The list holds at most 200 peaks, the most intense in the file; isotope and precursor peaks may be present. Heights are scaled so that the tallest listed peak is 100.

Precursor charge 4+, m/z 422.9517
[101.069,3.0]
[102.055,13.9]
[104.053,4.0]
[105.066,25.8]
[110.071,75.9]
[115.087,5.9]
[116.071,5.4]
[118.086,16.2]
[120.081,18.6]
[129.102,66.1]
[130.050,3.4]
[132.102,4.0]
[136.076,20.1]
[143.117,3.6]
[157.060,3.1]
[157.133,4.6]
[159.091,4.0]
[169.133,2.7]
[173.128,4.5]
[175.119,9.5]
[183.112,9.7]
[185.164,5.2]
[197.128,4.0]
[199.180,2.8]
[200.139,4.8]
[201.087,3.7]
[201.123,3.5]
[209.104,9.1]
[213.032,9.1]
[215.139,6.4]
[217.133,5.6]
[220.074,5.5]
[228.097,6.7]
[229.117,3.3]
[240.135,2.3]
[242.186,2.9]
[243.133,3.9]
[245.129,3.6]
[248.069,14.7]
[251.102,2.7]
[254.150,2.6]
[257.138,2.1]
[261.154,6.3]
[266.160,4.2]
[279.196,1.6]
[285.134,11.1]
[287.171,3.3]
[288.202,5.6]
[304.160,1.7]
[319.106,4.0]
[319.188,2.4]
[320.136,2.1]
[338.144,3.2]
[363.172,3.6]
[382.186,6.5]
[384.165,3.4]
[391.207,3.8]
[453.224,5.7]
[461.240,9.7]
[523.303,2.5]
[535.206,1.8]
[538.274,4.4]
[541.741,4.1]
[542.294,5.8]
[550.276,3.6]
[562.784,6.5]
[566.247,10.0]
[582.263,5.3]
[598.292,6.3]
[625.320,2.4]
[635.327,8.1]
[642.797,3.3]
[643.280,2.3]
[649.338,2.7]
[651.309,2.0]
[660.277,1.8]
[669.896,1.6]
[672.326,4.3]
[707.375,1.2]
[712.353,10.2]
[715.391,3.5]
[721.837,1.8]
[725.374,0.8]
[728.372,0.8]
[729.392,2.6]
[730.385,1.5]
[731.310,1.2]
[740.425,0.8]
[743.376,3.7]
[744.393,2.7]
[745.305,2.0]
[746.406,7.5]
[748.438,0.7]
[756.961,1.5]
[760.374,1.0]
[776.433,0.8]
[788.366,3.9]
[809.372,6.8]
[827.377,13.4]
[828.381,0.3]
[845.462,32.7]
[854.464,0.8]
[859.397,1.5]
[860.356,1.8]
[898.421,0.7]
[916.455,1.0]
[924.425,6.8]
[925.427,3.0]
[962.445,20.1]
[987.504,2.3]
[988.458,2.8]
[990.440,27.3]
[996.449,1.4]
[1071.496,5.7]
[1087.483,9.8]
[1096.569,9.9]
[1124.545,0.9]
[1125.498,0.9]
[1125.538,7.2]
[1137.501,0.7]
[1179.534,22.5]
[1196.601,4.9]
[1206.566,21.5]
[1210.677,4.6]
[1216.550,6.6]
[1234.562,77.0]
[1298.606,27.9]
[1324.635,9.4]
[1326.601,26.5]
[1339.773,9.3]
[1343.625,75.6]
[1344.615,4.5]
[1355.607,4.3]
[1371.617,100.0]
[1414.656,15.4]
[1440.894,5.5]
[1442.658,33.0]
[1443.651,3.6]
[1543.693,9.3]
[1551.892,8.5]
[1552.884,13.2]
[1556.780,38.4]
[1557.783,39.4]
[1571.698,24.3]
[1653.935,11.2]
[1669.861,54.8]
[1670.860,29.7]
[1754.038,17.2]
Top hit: SC(cam)AKHKDYPFHAEV (confident)
Precursor mass error: +0.0 ppm
Cleavages seen: 10 of 13
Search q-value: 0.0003
Protein's organism: Mus musculus
Neutral mass: 1687.778 Da
Residues the ladder does not order: S1-C2, K4-K6
Assigned peaks:
imm(E): 102.055
imm(H): 110.071
y1: 118.086
imm(F): 120.081
imm(Y): 136.076
a2: 220.074
y2-H2O: 229.117
b2: 248.069
b3: 319.106
int. HAE-H2O: 320.136
int. HAE: 338.144
b9^3+: 363.172
int. PFH: 382.186
int. PFHA: 453.224
b5-H2O: 566.247
int. PFHAE: 582.263
b6: 712.353
b12^2+: 721.837
b7-H2O: 809.372
b7: 827.377
b7 13C: 828.381
a8: 962.445
b8: 990.440
b9: 1087.483
a10: 1206.566
b10-H2O: 1216.550
b10: 1234.562
a11: 1343.625
b11: 1371.617
a12: 1414.656
b12: 1442.658
b12 13C: 1443.651
b13: 1571.698

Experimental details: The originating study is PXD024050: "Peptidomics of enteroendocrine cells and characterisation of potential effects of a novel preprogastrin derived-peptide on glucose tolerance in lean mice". Species of origin: Mus musculus. The experiment did not involve protease digestion of the sample. The experiment used Q Exactive as its mass spectrometer.